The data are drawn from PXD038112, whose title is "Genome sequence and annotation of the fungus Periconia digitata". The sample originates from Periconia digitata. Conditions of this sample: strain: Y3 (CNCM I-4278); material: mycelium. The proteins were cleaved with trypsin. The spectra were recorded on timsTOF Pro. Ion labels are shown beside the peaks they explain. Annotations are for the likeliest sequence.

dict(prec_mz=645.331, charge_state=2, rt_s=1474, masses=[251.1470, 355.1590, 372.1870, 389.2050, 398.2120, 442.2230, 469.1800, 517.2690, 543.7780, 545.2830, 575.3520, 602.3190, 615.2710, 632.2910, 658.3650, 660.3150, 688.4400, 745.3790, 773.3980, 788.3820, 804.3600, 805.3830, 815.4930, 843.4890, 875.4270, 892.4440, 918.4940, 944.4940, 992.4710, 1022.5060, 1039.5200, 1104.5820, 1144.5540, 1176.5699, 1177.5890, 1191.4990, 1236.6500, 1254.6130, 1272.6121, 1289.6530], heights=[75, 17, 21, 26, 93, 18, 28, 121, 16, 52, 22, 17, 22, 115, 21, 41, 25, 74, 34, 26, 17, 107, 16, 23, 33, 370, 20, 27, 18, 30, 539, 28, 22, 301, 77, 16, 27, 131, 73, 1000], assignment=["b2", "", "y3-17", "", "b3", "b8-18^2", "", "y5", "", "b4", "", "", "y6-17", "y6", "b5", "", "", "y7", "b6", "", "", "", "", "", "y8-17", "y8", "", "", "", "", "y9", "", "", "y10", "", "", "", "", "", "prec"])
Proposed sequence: LHFFIDGANQK
Match probability: 99%
Other possibilities: none in contention
PTMs: none; Monoisotopic mass: 1288.6564 Da; Matched intensity: 77%; Bond coverage: 6 of 10; From protein: GOLD domain-containing protein (PDIGIT_LOCUS11206, A0A9W4UPN1); Taxon: Periconia digitata; Neutral mass: 1288.647 Da; Residues whose order the peaks leave open: G7-K11